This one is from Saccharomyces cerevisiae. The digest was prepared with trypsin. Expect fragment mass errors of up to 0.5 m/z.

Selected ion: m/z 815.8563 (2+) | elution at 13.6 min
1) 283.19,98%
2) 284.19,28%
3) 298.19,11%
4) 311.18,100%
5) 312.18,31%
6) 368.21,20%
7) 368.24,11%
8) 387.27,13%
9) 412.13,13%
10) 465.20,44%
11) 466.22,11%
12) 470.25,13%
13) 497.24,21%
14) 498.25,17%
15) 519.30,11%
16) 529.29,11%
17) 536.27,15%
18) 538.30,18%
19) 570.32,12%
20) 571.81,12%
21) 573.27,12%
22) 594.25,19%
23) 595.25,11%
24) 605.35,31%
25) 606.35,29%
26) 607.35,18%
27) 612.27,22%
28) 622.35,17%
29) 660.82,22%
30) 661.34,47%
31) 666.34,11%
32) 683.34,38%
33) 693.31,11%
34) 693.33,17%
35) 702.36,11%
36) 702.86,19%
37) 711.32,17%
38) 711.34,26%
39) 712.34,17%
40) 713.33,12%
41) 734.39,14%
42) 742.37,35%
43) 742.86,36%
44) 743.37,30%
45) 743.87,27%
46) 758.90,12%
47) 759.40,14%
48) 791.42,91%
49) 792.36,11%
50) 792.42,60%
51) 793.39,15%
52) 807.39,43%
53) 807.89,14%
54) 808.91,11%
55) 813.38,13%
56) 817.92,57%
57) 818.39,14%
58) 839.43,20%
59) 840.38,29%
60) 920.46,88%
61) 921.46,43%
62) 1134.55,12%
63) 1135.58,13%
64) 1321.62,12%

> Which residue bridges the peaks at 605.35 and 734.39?
The residue mass of glutamate (E) is 129.04, which matches the gap of 129.04.

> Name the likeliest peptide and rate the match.
1. FYGEDVEGESELEK 0.99

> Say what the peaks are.
605.35: y5; 734.39: y6; 791.42: y7; 920.46: y8; 1134.55: y10; 660.82: y12 2+; 742.37: y13 2+; 311.18: b2; 368.21: b3; 497.24: b4; 612.27: b5; 711.34: b6; 840.38: b7; 594.25: b5-H2O; 693.33: b6-H2O; 283.19: a2; 683.34: a6; 792.36: y7 13C; 921.46: y8 13C

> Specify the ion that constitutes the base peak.
At m/z 311.18 the ion is b2, which denotes the first 2 residues (FY), charge 1+.

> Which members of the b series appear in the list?
b2, b3, b4, b5, b6 and b7.